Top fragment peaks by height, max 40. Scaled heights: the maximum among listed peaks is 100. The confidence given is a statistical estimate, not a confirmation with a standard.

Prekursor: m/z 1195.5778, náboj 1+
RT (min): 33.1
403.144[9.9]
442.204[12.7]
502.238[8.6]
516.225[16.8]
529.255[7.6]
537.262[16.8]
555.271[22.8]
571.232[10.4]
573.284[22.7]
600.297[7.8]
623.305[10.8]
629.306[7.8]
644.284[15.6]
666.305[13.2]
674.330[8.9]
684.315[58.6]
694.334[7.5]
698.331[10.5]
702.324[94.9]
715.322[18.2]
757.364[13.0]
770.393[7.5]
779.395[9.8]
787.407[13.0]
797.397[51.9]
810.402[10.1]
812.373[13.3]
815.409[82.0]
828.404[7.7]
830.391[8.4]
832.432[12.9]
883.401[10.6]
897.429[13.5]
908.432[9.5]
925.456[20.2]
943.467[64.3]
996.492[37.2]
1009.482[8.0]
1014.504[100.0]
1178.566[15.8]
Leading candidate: SVIDSAELQAY, 0.99
Modified residues: none; Chemical formula: C52H82N12O20; Bond coverage: 7 of 10; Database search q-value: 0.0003; Organism: Homo sapiens
Ion assignments:
403.144[9.9] int. DSAE
442.204[12.7] n/a
502.238[8.6] n/a
516.225[16.8] n/a
529.255[7.6] n/a
537.262[16.8] n/a
555.271[22.8] b6-H2O
571.232[10.4] n/a
573.284[22.7] b6
600.297[7.8] n/a
623.305[10.8] y5
629.306[7.8] n/a
644.284[15.6] n/a
666.305[13.2] n/a
674.330[8.9] a7
684.315[58.6] b7-H2O
694.334[7.5] y6
698.331[10.5] n/a
702.324[94.9] b7
715.322[18.2] n/a
757.364[13.0] n/a
770.393[7.5] n/a
779.395[9.8] n/a
787.407[13.0] a8
797.397[51.9] b8-H2O
810.402[10.1] n/a
812.373[13.3] n/a
815.409[82.0] b8
828.404[7.7] n/a
830.391[8.4] n/a
832.432[12.9] n/a
883.401[10.6] n/a
897.429[13.5] n/a
908.432[9.5] n/a
925.456[20.2] b9-H2O
943.467[64.3] b9
996.492[37.2] b10-H2O
1009.482[8.0] y9
1014.504[100.0] b10
1178.566[15.8] precursor-NH3

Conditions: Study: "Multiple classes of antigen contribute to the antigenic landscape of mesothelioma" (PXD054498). The analysed material came from Homo sapiens. The sample: material: pleural effusion cells; clinical group: epithelioid malignant pleural mesothelioma; extract: HLA class I peptides (W6/32 immunoprecipitation). Keep in mind that nobody digested this sample with a protease before measuring it. MS instrument: Bruker Daltonics timsTOF series.